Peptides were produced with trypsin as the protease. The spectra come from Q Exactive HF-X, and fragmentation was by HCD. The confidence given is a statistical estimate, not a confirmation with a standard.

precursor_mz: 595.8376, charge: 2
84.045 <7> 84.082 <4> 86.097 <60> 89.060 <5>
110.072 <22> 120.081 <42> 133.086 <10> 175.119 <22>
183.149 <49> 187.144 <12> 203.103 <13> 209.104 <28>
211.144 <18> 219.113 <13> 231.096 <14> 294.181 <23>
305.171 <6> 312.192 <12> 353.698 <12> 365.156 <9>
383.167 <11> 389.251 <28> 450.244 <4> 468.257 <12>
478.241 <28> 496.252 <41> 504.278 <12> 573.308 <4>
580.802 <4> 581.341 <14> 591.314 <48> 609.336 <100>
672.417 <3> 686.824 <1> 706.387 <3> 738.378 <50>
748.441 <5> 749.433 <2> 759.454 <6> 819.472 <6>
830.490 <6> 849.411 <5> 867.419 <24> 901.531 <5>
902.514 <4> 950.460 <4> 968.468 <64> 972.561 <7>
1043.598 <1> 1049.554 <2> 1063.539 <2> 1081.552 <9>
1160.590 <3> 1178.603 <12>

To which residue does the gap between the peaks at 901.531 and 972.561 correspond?
The peaks are 71.030 apart, matching alanine (A) with residue mass 71.037.

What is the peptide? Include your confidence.
#1 FAAAASWLVVR (99%)

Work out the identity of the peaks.
immonium L/I (86.10), immonium F (120.08), y1 (175.12), b2 (219.11), y5 (672.42), y6 (759.45), y7 (830.49), y8 (901.53), y9 (972.56), y10 (1043.60)